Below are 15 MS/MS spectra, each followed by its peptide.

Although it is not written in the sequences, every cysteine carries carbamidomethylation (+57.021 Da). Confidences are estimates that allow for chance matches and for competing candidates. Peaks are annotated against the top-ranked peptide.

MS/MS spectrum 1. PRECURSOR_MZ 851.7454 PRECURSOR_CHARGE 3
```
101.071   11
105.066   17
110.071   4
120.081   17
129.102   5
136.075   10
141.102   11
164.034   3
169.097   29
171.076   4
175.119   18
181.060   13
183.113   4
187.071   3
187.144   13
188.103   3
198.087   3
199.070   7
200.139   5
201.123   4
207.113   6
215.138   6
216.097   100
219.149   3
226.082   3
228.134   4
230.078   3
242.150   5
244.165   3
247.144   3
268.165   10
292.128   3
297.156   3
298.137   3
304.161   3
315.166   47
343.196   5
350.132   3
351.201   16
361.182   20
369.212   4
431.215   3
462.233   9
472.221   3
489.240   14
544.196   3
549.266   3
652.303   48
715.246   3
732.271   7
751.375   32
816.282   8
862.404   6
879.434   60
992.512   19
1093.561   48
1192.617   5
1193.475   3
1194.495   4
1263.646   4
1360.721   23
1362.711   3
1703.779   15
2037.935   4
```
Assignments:
216.097,b2
879.434,y7
1093.561,y9
652.303,y5
315.166,b3
751.375,y6
169.097,internal-PA
1360.721,y12
361.182,y3
992.512,y8
175.119,y1
120.081,Imm-F
489.240,y4
187.144,internal-TI-CO
101.071,Imm-Q
141.102,internal-PA-CO
268.165,internal-PAV
136.075,Imm-Y
462.233,b4
199.070,b2-NH3
215.138,internal-TI
862.404,y7-NH3
200.139,internal-QV-CO
242.150,internal-IQ
343.196,internal-TIQ
228.134,internal-QV
201.123,internal-VT
183.113,internal-VT-H2O
369.212,internal-PAVT
292.128,internal-YQ
431.215,y7-H2O++
304.161,y2
230.078,internal-DN
219.149,internal-VF-CO
247.144,internal-VF
187.071,internal-AD
297.156,b3-H2O
188.103,a2
198.087,b2-H2O
298.137,b3-NH3
549.266,b5
Proposed sequence: SQVFSTADDNQPAVTIQVYQGER (99%)
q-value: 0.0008

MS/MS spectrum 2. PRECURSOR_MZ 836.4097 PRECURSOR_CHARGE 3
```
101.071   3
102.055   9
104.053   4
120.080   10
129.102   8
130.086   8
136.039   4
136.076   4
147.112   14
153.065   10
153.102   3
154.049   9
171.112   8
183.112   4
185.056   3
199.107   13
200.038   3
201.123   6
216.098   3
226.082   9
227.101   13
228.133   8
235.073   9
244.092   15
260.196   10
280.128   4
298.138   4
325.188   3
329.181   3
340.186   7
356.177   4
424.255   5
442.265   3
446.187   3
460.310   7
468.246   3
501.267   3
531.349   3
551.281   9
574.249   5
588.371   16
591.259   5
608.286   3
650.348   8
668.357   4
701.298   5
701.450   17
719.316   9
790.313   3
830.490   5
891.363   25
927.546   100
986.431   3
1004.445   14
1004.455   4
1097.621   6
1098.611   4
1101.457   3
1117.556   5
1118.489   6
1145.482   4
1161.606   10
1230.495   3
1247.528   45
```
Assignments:
927.546,y9
1247.528,b12
891.363,b9
701.450,y7
588.371,y6
244.092,internal-NE
147.112,y1
199.107,b2
227.101,internal-PE
1161.606,y11
120.080,Imm-F
260.196,y2
235.073,internal-SM(ox)
102.055,Imm-E
719.316,b7
226.082,internal-NE-H2O
130.086,y1-NH3
171.112,a2
129.102,y1-H2O
228.133,internal-LN
340.186,internal-PEL
460.310,y4
1097.621,y11-CH4SO
1118.489,b11
201.123,internal-TV
701.298,b7-H2O
591.259,b6
830.490,y8
183.112,internal-TV-H2O
1004.455,b10
104.053,Imm-M
216.098,internal-NE-CO
531.349,y5
986.431,b10-H2O
468.246,internal-PELGA
1101.457,b11-NH3
101.071,Imm-Q
1230.495,b12-NH3
329.181,internal-GATV
Proposed sequence: TPMGGFQGDLNEVSM(ox)PELGATVIK (99%)
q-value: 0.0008

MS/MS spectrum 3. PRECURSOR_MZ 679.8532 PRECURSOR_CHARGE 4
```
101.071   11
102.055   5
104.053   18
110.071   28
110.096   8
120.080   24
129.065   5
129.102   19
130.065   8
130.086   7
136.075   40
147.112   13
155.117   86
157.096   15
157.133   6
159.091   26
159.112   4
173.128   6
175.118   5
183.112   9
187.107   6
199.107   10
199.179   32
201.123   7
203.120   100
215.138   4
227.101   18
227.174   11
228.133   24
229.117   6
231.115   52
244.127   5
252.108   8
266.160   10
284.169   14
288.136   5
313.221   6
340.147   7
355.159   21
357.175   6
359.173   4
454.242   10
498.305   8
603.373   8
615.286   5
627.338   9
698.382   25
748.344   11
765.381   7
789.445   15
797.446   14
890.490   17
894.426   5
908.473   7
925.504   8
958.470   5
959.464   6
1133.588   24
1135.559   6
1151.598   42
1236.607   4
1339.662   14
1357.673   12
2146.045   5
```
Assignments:
203.120,a2
231.115,b2
1151.598,y10
110.071,Imm-H
698.382,y6
1133.588,y10-H2O
228.133,internal-VGA
355.159,internal-PEQ
129.102,y1-H2O
104.053,Imm-M
797.446,y7
284.169,y2
147.112,y1
101.071,Imm-Q
266.160,y2-H2O
627.338,y5
925.504,y8
498.305,y4
908.473,y8-NH3
130.086,y1-NH3
357.175,internal-EQV
102.055,Imm-E
288.136,internal-MVG
2146.045,y19
359.173,internal-MVGA
Proposed sequence: VMVGAIDVATHQIETPEQVAETLHK (90%)
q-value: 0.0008

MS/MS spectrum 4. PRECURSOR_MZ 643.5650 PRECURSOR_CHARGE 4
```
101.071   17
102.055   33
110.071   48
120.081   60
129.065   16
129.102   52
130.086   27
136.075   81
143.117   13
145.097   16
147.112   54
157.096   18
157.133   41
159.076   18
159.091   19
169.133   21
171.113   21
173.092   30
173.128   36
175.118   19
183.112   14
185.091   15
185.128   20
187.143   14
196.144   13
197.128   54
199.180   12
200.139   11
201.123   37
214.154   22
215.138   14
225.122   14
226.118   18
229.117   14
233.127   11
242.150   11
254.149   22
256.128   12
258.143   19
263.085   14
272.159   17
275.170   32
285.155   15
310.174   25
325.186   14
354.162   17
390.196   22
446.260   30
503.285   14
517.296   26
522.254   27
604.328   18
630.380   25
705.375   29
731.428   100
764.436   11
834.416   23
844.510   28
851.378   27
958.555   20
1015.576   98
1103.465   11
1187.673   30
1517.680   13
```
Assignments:
136.075,Imm-Y
120.081,Imm-F
147.112,y1
129.102,y1-H2O
110.071,Imm-H
201.123,y2-NH3
102.055,Imm-E
275.170,y3
705.375,y7
130.086,y1-NH3
834.416,y8
390.196,y4
214.154,a2
258.143,y3-NH3
604.328,y6
101.071,a1
354.162,b3-NH3
225.122,b2-NH3
503.285,y5
200.139,y2-H2O
242.150,b2
Proposed sequence: QIEVYDDFAHHPTAIETTLDGAK (90%)
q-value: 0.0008

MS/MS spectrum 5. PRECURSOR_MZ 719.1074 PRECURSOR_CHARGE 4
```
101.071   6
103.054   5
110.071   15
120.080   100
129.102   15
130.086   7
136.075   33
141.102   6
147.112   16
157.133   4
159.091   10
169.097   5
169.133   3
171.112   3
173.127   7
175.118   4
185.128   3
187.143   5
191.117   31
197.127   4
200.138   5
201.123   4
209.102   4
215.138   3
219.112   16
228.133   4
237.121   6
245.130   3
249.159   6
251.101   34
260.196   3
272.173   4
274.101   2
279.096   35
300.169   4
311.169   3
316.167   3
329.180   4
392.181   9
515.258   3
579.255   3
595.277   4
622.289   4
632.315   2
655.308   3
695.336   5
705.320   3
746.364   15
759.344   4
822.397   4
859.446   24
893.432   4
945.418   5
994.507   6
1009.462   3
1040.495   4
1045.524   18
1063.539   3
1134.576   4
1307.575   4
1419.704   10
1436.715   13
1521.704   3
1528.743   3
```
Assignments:
120.080,Imm-F
136.075,Imm-Y
191.117,a2
147.112,y1
219.112,b2
110.071,Imm-H
129.102,y1-H2O
159.091,Imm-W
130.086,y1-NH3
101.071,Imm-Q
187.143,internal-LT-CO
945.418,y7
200.138,y2-H2O
759.344,y6
1307.575,y10
157.133,internal-AL-CO
329.180,y3-NH3
228.133,internal-LN
201.123,y2-NH3
209.102,internal-HA
622.289,y5
197.127,internal-LT-H2O
215.138,internal-LT
1521.704,y12
185.128,internal-AL
1528.743,y13-CH4SO
274.101,internal-SGE
Proposed sequence: FASGEIHALNIQALTYAQWHEM(ox)QAK (90%)
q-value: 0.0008

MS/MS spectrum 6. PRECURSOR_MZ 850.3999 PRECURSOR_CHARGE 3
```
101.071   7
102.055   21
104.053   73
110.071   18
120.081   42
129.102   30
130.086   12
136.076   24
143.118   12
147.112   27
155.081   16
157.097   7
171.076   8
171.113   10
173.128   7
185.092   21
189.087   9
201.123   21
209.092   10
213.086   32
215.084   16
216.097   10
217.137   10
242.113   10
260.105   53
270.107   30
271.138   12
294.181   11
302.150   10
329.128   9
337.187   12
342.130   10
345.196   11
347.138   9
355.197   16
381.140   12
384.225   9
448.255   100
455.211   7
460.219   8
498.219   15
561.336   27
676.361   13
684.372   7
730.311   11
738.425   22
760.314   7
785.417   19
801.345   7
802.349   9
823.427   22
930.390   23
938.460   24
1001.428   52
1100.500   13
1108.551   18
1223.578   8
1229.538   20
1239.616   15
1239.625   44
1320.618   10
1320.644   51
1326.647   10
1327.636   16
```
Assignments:
448.255,y4
104.053,Imm-M
1001.428,b10
1320.644,y12
120.081,Imm-F
213.086,internal-PD
129.102,y1-H2O
270.107,internal-PDG
147.112,y1
561.336,y5
938.460,y8
930.390,b9
823.427,y7
185.092,internal-PD-CO
102.055,Imm-E
1229.538,b12
1108.551,y10
110.071,Imm-H
155.081,internal-PG
498.219,internal-PDGLD
1100.500,b11
676.361,y6
143.118,internal-AV-CO
130.086,y1-NH3
294.181,y2
730.311,b7
342.130,internal-EPD
302.150,internal-PGF
171.113,internal-AV
242.113,b3-H2O
189.087,b2
171.076,b2-H2O
1223.578,y11
801.345,b8
Proposed sequence: STAMTHTAEAVEPDGLDFDLPGFK (99%)
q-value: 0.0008

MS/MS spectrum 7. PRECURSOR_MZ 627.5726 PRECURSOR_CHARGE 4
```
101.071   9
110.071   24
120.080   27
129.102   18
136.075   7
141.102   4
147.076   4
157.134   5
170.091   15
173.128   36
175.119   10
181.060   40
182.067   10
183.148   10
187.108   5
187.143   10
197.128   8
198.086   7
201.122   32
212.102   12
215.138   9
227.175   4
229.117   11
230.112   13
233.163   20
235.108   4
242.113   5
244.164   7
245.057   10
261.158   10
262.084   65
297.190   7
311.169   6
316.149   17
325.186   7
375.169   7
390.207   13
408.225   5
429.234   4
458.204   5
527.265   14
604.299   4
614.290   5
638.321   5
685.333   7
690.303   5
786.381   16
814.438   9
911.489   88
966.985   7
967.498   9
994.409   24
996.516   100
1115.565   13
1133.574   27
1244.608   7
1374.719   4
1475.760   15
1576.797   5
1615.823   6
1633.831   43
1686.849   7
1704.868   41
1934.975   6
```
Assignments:
996.516,y10
262.084,b2
1633.831,y16
1704.868,y17
173.128,internal-TV-CO
201.122,internal-TV
1133.574,y11
110.071,Imm-H
316.149,internal-TVD
786.381,y8
1475.760,y14
527.265,y5
390.207,y4
1115.565,y11-H2O
230.112,internal-AGT
212.102,internal-AGT-H2O
229.117,y7+++
245.057,b2-NH3
175.119,y1
187.143,internal-IT-CO
215.138,internal-IT
101.071,Imm-Q
197.128,internal-IT-H2O
1686.849,y17-H2O
375.169,b3
685.333,y7
1244.608,y12-NH3
966.985,y19++
198.086,b2-CH4SO
1615.823,y16-H2O
311.169,b3-CH4SO
1576.797,y15
458.204,b4-H2O
690.303,b6
429.234,internal-ITVD
1374.719,y13
Proposed sequence: NM(ox)ITVDLAGTTLQHPITASHGASR (99%)
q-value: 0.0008

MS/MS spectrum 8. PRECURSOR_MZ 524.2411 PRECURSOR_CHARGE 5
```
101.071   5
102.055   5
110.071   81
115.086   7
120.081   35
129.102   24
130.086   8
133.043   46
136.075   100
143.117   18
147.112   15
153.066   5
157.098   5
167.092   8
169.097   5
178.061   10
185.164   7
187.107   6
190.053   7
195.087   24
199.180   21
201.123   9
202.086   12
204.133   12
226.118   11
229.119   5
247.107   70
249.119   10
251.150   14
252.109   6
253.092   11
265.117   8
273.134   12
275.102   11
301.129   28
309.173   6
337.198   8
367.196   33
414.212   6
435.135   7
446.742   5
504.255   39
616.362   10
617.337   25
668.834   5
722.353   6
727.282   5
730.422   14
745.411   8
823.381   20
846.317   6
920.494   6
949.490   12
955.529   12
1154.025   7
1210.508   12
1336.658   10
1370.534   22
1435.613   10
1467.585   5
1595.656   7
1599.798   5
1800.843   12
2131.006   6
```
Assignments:
136.075,Imm-Y
110.071,Imm-H
133.043,Imm-C(cam)
504.255,y4
367.196,y3
301.129,internal-YH
617.337,y5
129.102,y1-H2O
195.087,internal-GH
147.112,y1
251.150,internal-LH
730.422,y6
1800.843,y15
273.134,internal-YH-CO
955.529,y8
204.133,y2
226.118,internal-PQ
253.092,internal-HD
275.102,b2-H2O
1336.658,y11
201.123,internal-IS
265.117,a2
130.086,y1-NH3
167.092,internal-GH-CO
435.135,b3-H2O
1154.025,y20-H2O++
414.212,internal-LHY
722.353,y19+++
309.173,y5++
252.109,internal-GHG
187.107,y2-NH3
102.055,a1
101.071,Imm-Q
668.834,y11++
Proposed sequence: EYCGHGISDVYHDEPQILHYGK (90%)
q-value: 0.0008

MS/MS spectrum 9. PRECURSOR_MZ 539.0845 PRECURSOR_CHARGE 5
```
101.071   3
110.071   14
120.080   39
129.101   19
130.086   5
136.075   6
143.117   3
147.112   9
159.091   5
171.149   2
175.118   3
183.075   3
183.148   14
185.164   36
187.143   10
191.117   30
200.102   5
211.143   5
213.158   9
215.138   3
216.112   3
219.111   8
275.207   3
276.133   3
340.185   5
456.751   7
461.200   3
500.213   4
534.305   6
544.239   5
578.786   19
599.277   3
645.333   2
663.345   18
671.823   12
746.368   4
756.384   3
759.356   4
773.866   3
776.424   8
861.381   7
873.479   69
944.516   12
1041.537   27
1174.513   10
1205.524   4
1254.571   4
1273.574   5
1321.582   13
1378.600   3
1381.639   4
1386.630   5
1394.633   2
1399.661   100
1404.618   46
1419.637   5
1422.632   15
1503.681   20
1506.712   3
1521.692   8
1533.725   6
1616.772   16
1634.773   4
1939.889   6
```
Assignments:
873.479,y7
120.080,Imm-F
185.164,a2
129.101,y1-H2O
663.345,y5
1616.772,b15-H2O
110.071,Imm-H
944.516,y8
213.158,b2
147.112,y1
776.424,y6
1533.725,b14
534.305,y4
130.086,y1-NH3
340.185,internal-PIE
1634.773,b15
500.213,internal-PIEC
599.277,internal-PIECV
275.207,y2
101.071,Imm-Q
461.200,internal-PSEF
645.333,y5-H2O
Proposed sequence: IVAQATHSQHPSEFTIAPIECVKK (90%)
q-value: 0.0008

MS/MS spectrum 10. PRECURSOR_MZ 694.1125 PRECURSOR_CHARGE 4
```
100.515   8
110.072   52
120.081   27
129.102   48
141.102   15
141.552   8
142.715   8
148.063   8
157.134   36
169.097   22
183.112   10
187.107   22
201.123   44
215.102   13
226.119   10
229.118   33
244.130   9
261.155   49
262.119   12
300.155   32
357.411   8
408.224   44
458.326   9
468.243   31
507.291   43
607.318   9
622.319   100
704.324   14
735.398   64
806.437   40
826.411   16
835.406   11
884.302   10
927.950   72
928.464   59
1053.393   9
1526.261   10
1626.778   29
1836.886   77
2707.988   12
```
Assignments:
622.319,y5
1836.886,b18-H2O
927.950,b18++
735.398,y6
110.072,Imm-H
261.155,y2
129.102,y1-H2O
201.123,a2
408.224,y3
507.291,y4
806.437,y7
229.118,b2
300.155,internal-IAD
468.243,internal-PAIAD
120.081,Imm-F
187.107,internal-DV-CO
169.097,internal-PA
141.102,internal-PA-CO
215.102,internal-DV
262.119,internal-FN
244.130,y2-NH3
607.318,b6
Proposed sequence: EVLAGHDGTWIAHPAIADIALDVFNK (90%)
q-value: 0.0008

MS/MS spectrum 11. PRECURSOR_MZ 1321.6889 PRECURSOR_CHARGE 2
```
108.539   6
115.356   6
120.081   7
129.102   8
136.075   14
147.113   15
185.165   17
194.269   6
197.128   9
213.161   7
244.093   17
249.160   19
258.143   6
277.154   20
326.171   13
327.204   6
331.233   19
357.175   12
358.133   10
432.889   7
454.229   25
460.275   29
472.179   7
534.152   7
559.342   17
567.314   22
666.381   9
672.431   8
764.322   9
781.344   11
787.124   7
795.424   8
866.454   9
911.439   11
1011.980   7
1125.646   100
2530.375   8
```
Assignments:
1125.646,y10
460.275,y4
454.229,internal-PVEQ
567.314,internal-PVEQI
331.233,y3
244.093,internal-NE
559.342,y5
185.165,a2
147.113,y1
136.075,Imm-Y
326.171,internal-PVE
357.175,internal-INE
781.344,b8-NH3
358.133,internal-NEN
866.454,y16++
666.381,internal-PVEQIV
197.128,internal-VP
672.431,y6
129.102,y1-H2O
213.161,b2
327.204,b3
Proposed sequence: VINENGGNIGETYGVPVEQIVEAIK (90%)
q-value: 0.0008

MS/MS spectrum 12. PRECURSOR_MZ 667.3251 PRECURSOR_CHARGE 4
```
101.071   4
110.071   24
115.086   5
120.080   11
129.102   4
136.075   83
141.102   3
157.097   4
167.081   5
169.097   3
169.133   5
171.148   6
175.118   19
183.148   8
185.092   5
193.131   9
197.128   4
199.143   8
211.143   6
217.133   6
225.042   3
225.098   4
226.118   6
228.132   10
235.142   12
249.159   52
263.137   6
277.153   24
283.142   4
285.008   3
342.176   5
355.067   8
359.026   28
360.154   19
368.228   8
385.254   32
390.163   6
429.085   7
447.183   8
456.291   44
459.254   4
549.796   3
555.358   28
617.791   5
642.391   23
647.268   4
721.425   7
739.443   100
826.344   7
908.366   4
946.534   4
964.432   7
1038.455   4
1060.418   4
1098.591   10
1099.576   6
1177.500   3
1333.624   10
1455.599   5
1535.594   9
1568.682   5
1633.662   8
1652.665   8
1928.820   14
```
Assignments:
739.443,y7
136.075,Imm-Y
249.159,a2
456.291,y4
385.254,y3
555.358,y5
277.153,b2
110.071,Imm-H
642.391,y6
360.154,internal-PFD
175.118,y1
235.142,internal-YV-CO
120.080,Imm-F
1098.591,y10
228.132,internal-VQ
193.131,y3++
368.228,y3-NH3
183.148,internal-PI-CO
447.183,internal-SPFD
263.137,internal-YV
211.143,internal-PI
185.092,internal-SP
1568.682,b13
167.081,internal-SP-H2O
342.176,internal-VQN
101.071,Imm-Q
225.098,internal-HS
157.097,internal-SP-CO
169.097,internal-AP
549.796,y10++
141.102,internal-AP-CO
Proposed sequence: IYVQNVDHCNTHSPFDPSVAPIR (90%)
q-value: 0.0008

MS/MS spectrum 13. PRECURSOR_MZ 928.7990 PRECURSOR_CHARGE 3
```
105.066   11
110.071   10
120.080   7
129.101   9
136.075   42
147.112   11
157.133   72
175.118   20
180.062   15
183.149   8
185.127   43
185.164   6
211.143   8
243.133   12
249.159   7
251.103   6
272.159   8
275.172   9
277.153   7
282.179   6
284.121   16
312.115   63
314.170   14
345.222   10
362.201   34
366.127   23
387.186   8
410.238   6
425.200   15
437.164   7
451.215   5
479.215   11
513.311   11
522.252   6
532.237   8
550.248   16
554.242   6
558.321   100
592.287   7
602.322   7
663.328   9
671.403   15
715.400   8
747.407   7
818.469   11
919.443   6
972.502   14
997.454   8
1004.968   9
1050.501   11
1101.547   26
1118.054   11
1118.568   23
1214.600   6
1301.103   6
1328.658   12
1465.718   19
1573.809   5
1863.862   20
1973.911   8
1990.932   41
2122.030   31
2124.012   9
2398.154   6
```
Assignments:
157.133,a2
185.127,b2
136.075,Imm-Y
1990.932,y17-H2O
2122.030,y18
1101.547,y9
366.127,internal-SDY
1863.862,y16-NH3
175.118,y1
1465.718,y12
550.248,b5
972.502,y8
1328.658,y11
243.133,internal-IE
1118.054,y19++
110.071,Imm-H
345.222,y3
1004.968,y17++
663.328,b6
532.237,b5-H2O
715.400,y6
272.159,b3
387.186,b4
277.153,internal-YL
602.322,y5
249.159,internal-YL-CO
2398.154,y20
522.252,a5
Proposed sequence: ALSDYLIQQSAEHNIEQELQEAVR (99%)
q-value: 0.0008

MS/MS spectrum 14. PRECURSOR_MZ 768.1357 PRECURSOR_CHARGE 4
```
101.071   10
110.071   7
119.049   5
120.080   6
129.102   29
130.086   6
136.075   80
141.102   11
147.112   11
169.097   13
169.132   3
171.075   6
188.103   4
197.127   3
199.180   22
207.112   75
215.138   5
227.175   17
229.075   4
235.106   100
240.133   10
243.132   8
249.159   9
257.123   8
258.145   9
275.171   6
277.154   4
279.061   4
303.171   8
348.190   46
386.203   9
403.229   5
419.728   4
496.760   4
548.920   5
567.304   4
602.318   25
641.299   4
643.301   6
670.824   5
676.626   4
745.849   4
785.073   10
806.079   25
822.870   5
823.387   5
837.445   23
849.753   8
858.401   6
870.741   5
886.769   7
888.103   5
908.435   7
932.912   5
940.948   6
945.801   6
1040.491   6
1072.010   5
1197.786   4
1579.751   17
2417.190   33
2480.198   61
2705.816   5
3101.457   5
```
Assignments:
235.106,b2
136.075,Imm-Y
207.112,a2
2480.198,y24
348.190,b3
129.102,y1-H2O
602.318,y5
199.180,internal-LL-CO
227.175,internal-LL
1579.751,y15-CH4SO
169.097,internal-AP
147.112,y1
141.102,internal-AP-CO
101.071,Imm-Q
240.133,internal-AAP
386.203,y3-NH3
258.145,y2-NH3
249.159,internal-YL-CO
243.132,internal-LE
257.123,internal-QQ
110.071,Imm-H
945.801,y27+++
130.086,y1-NH3
275.171,y2
403.229,y3
215.138,internal-LE-CO
419.728,y7++
277.154,internal-YL
169.132,internal-PV-CO
197.127,internal-PV
Proposed sequence: AYLLEPVARPSSAAPAAGSM(ox)QM(ox)HVAQQQK (90%)
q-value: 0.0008

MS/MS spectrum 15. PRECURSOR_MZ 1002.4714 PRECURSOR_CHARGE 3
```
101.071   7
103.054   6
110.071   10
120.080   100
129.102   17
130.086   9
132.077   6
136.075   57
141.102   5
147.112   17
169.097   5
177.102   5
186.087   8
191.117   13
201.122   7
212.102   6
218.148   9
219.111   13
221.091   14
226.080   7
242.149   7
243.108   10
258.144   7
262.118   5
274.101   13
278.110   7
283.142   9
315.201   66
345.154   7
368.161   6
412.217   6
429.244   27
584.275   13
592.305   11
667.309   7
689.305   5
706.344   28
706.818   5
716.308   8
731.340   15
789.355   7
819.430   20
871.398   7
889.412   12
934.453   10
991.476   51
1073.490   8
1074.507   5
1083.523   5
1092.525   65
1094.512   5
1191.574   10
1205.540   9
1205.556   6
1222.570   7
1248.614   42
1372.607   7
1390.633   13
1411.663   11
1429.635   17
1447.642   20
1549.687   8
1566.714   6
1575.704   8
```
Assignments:
120.080,Imm-F
315.201,y3
1092.525,y10
136.075,Imm-Y
991.476,y9
1248.614,y12
706.344,y6
429.244,y4
819.430,y7
1447.642,b14
129.102,y1-H2O
147.112,y1
1429.635,b14-H2O
731.340,b6
221.091,internal-YG
584.275,b5
274.101,internal-TGD
191.117,a2
219.111,b2
1390.633,b13
889.412,b8
1411.663,y13
592.305,y5
110.071,Imm-H
934.453,y8
243.108,internal-NQ
1191.574,y11
218.148,y2
130.086,y1-NH3
1073.490,b10-H2O
186.087,internal-QG
278.110,internal-NY
201.122,y2-NH3
871.398,b8-H2O
258.144,internal-GVT
1372.607,b13-H2O
101.071,Imm-Q
667.309,b12++
789.355,b15-NH3++
412.217,y4-NH3
1205.556,b11
368.161,internal-GFY
212.102,internal-NP
262.118,internal-GGF
169.097,internal-PA
141.102,internal-PA-CO
1074.507,y10-H2O
Proposed sequence: FAIDHFGTTTNQGGFYGVTGDLNYNPAK (99%)
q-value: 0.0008

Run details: The proteins had been digested by trypsin. Acquired on Q Exactive. Processing: isotope clusters collapsed and converted to charge 1; other peaks left as measured.